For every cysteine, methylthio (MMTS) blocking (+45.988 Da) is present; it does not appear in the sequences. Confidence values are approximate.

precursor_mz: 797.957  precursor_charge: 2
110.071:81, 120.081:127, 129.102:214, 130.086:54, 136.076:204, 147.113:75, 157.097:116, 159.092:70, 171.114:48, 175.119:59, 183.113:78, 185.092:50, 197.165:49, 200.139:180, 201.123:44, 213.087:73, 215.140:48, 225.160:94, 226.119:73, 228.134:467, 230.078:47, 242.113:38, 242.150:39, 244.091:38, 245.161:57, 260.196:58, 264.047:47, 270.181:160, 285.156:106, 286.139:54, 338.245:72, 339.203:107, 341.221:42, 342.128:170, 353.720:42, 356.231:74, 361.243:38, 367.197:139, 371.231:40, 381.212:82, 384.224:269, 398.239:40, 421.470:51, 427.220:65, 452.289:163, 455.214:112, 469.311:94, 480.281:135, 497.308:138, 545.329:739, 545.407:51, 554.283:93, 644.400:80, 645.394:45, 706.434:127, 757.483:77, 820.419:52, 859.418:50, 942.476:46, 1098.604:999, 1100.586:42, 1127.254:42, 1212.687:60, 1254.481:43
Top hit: GVLNIPDEIVPSTLK
Confidence: 0.99
Modifications: none; Share of listed intensity explained: 66%; Backbone bonds with an ion: 10 of 14; From protein: 40S ribosomal protein S10-like (LOC103519819, Q0PXY1); Location: 78-92; Measured neutral mass: 1593.899 Da
Marked peaks: 147.113 = y1 +K | 260.196 = y2 +L | 361.243 = y3 +T | 545.329 = y5 +PS | 644.400 = y6 +V | 757.483 = y7 +I | 1098.604 = y10 +PDE | 157.097 = b2 +GV | 270.181 = b3 +L | 384.224 = b4 +N | 497.308 = b5 +I | 130.086 = y1-17 | 367.197 = b4-17 | 480.281 = b5-17 | 820.419 = b8-18 | 129.102 = a2 | 356.231 = a4 | 469.311 = a5 | 185.092 = int(PS) | 200.139 = int(LN-28) | 213.087 = int(PD) | 215.140 = int(TL) | 228.134 = int(LN) | 286.139 = int(PST) | 341.221 = int(LNI) | 342.128 = int(PDE) | 455.214 = int(IPDE) | 554.283 = int(PDEIV)

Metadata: The sample comes from Diaphorina citri. Proteolysis was carried out with trypsin. Instrument: Q Exactive.